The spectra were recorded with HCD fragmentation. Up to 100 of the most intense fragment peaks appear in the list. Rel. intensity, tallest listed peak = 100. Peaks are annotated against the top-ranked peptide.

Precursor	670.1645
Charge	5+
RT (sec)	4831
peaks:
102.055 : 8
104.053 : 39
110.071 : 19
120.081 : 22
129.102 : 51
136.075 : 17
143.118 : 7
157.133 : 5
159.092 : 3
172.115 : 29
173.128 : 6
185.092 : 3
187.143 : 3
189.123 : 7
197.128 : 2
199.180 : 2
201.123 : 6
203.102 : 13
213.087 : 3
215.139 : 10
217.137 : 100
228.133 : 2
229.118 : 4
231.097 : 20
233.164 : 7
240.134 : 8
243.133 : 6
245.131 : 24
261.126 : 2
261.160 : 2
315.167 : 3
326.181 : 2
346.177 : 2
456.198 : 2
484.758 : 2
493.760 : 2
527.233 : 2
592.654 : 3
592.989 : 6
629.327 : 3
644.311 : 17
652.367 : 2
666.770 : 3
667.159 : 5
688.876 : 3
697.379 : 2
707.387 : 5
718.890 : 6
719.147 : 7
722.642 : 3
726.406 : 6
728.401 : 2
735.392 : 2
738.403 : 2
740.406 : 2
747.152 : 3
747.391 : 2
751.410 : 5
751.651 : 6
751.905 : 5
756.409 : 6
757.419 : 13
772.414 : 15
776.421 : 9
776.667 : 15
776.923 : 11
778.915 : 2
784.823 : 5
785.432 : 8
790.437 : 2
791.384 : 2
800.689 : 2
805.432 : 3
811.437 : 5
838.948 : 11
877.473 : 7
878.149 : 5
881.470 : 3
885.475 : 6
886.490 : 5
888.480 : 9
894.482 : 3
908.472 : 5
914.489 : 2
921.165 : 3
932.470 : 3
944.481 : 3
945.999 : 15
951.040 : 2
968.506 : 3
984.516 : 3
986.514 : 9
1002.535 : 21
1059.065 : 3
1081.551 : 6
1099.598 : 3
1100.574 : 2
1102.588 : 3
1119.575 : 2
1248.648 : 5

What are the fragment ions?
| m/z | ion |
|---|---|
| 189.123 | y2 |
| 326.181 | y3 |
| 644.311 | y6 |
| 772.414 | y7 |
| 885.475 | y8 |
| 1248.648 | y11 |
| 688.876 | y12^2 |
| 757.419 | y13^2 |
| 838.948 | y14^2 |
| 888.480 | y15^2 |
| 592.654 | y15^3 |
| 945.999 | y16^2 |
| 1002.535 | y17^2 |
| 1059.065 | y18^2 |
| 1102.588 | y19^2 |
| 735.392 | y19^3 |
| 877.473 | y23^3 |
| 245.131 | b2 |
| 346.177 | b3 |
| 908.472 | b16-18^2 |
| 217.137 | a2 |
| 173.128 | int(SI-28) |
| 187.143 | int(LT-28) |
| 197.128 | int(LT-18) |
| 201.123 | int(SI) |
| 203.102 | int(TE-28) |
| 213.087 | int(TE-18) |
| 215.139 | int(LT) |
| 228.133 | int(LN) |
| 229.118 | int(ID) |
| 231.097 | int(TE) |
| 243.133 | int(EL) |
| 315.167 | int(LNS) |
| 456.198 | int(GNFH) |
| 102.055 | imm(E) |
| 104.053 | imm(M) |
| 110.071 | imm(H) |
| 120.081 | imm(F) |
| 136.075 | imm(Y) |
| 592.989 | y15^3 13C |

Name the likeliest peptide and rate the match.
1) MLTELEKALNSIIDVYHKYSLIKGNFHAV, probability 0.99

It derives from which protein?
Protein S100-A8 (S100A8, P05109), residues 1 to 29.

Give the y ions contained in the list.
y2, y3, y6, y7, y8, y11, y12, y13, y14, y15, y16, y17, y18, y19 and y23.